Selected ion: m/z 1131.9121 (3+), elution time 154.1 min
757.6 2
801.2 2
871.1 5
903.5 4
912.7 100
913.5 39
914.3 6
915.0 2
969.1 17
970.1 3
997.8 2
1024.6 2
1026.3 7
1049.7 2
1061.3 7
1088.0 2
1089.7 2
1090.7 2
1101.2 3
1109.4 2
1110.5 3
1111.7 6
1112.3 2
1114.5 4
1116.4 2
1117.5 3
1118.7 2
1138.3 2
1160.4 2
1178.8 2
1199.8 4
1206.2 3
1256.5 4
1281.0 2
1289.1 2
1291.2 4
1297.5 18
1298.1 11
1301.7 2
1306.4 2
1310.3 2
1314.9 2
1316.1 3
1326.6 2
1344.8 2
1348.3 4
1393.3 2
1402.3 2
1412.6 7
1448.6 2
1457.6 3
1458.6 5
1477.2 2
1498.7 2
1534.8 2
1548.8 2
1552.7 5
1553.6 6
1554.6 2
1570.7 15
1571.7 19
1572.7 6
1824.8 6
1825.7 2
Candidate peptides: {"SPEEGAETPVYLALLPPDAEGPHGQFVSEK[TMT6plex]": "high"}
Mods: a TMT 6/10/11-plex tag on K30
Elemental formula: C150[13C]4H234N35[15N]O50
Calculated monoisotopic mass: 3392.6979 Da
Bonds covered: 5 of 29
Taxon: Homo sapiens
Precursor neutral mass: 3392.714 Da
Fragment annotation: 801.2 is b8 | 903.5 is y15-H2O 2+ | 912.7 is y15 2+ | 969.1 is y16 2+ | 1061.3 is y18 2+ | 1297.5 is y22 2+ | 1344.8 is b13 | 1457.6 is b14 | 1552.7 is b15-H2O | 1570.7 is b15

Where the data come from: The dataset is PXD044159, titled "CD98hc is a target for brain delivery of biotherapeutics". This sample is of Homo sapiens origin. Enzyme used for proteolysis: trypsin. Recorded with CID fragmentation (instrument: Orbitrap Fusion). The fragment scans are low resolution (about ±0.5 m/z).